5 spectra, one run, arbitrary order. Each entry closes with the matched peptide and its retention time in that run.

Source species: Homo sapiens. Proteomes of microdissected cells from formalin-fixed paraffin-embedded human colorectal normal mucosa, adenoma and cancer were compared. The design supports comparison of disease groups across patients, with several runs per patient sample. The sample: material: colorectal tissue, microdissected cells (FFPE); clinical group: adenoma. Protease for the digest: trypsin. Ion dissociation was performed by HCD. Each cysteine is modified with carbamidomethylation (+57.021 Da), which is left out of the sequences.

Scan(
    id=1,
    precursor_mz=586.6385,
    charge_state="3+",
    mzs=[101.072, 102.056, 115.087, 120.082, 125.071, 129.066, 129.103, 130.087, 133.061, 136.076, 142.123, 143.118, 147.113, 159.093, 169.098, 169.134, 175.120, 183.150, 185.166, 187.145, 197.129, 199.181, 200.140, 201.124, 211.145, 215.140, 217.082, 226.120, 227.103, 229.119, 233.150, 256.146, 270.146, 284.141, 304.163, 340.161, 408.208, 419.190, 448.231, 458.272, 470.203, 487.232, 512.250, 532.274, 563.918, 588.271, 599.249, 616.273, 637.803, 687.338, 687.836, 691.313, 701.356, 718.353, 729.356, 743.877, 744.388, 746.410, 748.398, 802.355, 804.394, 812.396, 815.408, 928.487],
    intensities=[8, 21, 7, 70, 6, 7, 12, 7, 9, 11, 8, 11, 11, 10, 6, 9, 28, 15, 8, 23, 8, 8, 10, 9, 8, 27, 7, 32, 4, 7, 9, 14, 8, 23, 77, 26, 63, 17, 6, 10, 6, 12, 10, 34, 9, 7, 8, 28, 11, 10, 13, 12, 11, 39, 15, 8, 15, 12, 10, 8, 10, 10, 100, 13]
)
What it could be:
1. LTPQNFELPWLDER: confident
What each peak is: 175.120 [y(1)]; 304.163 [y(2)]; 419.190 [y(3)]; 532.274 [y(4)]; 718.353 [y(5)]; 815.408 [y(6)]; 408.208 [y(6)²⁺]; 928.487 [y(7)]; 215.140 [b(2)]; 197.129 [b(2)-H2O]; 812.396 [b(7)-H2O]; 187.145 [a(2)]; 183.150 [int(LP-CO)]; 201.124 [int(LD-CO)]; 211.145 [int(LP)]; 226.120 [int(PQ)]; 229.119 [int(LD)]; 256.146 [int(PW-CO)]; 284.141 [int(PW)]; 340.161 [int(PQN)]; 487.232 [int(PQNF)]; 512.250 [int(PWLD)]; 616.273 [int(PQNFE)]; 729.356 [int(PQNFEL)]; 101.072 [immonium Q]; 102.056 [immonium E]; 120.082 [immonium F]; 159.093 [immonium W]
tR = 207.9 min

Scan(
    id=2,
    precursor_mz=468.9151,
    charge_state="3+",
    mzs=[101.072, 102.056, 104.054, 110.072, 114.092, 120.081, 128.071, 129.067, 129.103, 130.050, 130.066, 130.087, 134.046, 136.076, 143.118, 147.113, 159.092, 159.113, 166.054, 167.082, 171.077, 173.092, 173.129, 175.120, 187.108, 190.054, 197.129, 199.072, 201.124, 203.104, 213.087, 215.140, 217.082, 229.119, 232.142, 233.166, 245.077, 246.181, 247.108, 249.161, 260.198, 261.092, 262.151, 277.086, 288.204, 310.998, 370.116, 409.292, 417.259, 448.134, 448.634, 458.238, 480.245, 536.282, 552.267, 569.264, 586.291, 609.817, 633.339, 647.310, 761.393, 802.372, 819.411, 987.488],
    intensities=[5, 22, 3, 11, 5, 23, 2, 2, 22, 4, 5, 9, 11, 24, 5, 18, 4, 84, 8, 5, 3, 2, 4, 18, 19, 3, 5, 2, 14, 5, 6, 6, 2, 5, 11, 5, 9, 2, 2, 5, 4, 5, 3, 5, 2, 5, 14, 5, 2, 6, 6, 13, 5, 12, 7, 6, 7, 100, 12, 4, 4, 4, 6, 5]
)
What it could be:
1. SVFLRTDQPEGR: confident
What each peak is: 175.120 [y(1)]; 232.142 [y(2)]; 458.238 [y(4)]; 586.291 [y(5)]; 802.372 [y(7)]; 536.282 [y(9)²⁺]; 609.817 [y(10)²⁺]; 187.108 [b(2)]; 569.264 [y(5)-NH3]; 159.113 [a(2)]; 199.072 [int(TD-H2O)]; 217.082 [int(TD)]; 101.072 [immonium Q]; 102.056 [immonium E]; 120.081 [immonium F]
tR = 73.4 min

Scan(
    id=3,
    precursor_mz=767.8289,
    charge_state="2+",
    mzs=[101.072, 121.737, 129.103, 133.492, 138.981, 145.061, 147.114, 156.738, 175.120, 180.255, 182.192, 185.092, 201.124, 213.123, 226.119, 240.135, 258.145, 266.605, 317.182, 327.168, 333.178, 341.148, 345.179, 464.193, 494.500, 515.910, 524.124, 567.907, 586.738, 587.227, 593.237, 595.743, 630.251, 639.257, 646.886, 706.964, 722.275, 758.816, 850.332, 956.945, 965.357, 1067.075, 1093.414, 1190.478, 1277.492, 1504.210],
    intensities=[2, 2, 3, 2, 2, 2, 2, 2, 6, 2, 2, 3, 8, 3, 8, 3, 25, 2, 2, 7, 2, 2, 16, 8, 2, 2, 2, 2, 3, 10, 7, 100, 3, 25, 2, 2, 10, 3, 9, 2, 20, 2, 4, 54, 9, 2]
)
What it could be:
1. SGLSPQDQEECER: confident
What each peak is: 175.120 [y(1)]; 464.193 [y(3)]; 593.237 [y(4)]; 722.275 [y(5)]; 850.332 [y(6)]; 965.357 [y(7)]; 1093.414 [y(8)]; 1190.478 [y(9)]; 595.743 [y(9)²⁺]; 1277.492 [y(10)]; 639.257 [y(10)²⁺]; 145.061 [b(2)]; 258.145 [b(3)]; 345.179 [b(4)]; 586.738 [y(9)-H2O²⁺]; 587.227 [y(9)-NH3²⁺]; 630.251 [y(10)-H2O²⁺]; 240.135 [b(3)-H2O]; 327.168 [b(4)-H2O]; 317.182 [a(4)]; 758.816 [precursor-H2O²⁺]; 185.092 [int(SP)]; 201.124 [int(LS)]; 226.119 [int(PQ)]; 341.148 [int(PQD)]; 101.072 [immonium Q]
tR = 50.2 min

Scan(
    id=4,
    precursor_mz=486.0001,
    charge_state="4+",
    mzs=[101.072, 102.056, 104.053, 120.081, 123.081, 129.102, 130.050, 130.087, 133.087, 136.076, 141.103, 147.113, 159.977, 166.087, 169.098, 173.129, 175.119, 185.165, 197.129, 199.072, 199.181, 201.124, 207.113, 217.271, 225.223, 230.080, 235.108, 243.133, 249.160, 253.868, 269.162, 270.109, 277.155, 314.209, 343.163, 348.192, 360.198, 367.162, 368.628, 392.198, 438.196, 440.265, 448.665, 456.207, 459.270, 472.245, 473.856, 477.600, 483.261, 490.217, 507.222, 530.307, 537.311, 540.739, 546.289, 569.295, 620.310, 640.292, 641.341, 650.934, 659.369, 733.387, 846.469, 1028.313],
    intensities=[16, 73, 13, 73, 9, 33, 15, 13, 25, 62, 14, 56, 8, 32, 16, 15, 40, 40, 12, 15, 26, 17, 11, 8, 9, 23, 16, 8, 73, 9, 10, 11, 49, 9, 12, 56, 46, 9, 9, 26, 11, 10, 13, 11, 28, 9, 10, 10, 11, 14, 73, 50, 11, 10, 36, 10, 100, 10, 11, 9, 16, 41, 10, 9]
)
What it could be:
1. LYAYEPADTALLLDNMK: confident
What each peak is: 147.113 [y(1)]; 392.198 [y(3)]; 507.222 [y(4)]; 620.310 [y(5)]; 733.387 [y(6)]; 846.469 [y(7)]; 277.155 [b(2)]; 348.192 [b(3)]; 640.292 [b(5)]; 129.102 [y(1)-H2O]; 130.087 [y(1)-NH3]; 249.160 [a(2)]; 343.163 [int(LDN)]; 456.207 [int(PADTA)]; 569.295 [int(PADTAL)]; 102.056 [immonium E]; 104.053 [immonium M]; 136.076 [immonium Y]
tR = 193.3 min

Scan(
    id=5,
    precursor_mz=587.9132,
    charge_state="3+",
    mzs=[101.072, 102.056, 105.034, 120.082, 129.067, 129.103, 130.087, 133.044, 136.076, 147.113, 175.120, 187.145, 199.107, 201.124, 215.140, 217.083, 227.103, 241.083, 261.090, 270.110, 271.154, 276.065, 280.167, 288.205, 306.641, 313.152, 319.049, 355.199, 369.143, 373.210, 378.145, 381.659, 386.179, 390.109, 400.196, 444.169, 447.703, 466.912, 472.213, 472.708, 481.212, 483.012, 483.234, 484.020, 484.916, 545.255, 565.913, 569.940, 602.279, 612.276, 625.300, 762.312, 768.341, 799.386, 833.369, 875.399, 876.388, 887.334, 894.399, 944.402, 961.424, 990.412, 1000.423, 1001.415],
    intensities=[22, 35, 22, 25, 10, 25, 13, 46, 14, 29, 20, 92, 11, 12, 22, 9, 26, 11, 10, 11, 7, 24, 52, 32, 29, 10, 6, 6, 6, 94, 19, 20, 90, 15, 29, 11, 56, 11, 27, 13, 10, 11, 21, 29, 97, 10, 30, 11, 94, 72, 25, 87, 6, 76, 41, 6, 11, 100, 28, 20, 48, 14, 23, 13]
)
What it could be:
1. RNDPECDLCGGDPEK: confident
What each peak is: 147.113 [y(1)]; 373.210 [y(3)]; 545.255 [y(5)]; 602.279 [y(6)]; 762.312 [y(7)]; 381.659 [y(7)²⁺]; 875.399 [y(8)]; 271.154 [b(2)]; 386.179 [b(3)]; 483.234 [b(4)]; 612.276 [b(5)]; 306.641 [b(5)²⁺]; 887.334 [b(7)]; 444.169 [b(7)²⁺]; 1000.423 [b(8)]; 129.103 [y(1)-H2O]; 130.087 [y(1)-NH3]; 355.199 [y(3)-H2O]; 378.145 [b(6)-NH3²⁺]; 270.110 [int(GDP)]; 390.109 [int(CGGD)]; 102.056 [immonium E]; 133.044 [immonium C(cam)]
tR = 60.5 min